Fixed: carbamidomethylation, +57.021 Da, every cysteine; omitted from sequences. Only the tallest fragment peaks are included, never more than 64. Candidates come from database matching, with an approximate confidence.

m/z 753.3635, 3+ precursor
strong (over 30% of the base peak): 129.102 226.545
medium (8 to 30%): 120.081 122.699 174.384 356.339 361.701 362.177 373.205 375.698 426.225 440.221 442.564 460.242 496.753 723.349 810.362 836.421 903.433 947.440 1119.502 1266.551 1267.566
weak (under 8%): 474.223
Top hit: GVKEAQHELFSEWEQSPEK (probable, 90%)
Modified residues: none | Calculated monoisotopic mass: 2257.0651 Da | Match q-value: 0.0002 | From protein: Glucose-methanol-choline oxidoreductase N-terminal domain-containing protein (FOMPIDRAFT_1030775, S8FNA5) | Residues: 334-352 | Neutral mass: 2257.069 Da
Explained peaks:
373.205  y3
460.242  y4
903.433  y7
1119.502  y9
1266.551  y10
375.698  b7^2+
440.221  b8^2+
496.753  b9^2+
129.102  a2
120.081  Imm-F

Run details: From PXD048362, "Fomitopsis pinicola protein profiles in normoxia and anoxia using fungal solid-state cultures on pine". This one is from Fomitopsis pinicola. Digestion enzyme: trypsin. What were the spectra measured on? Orbitrap Exploris 480.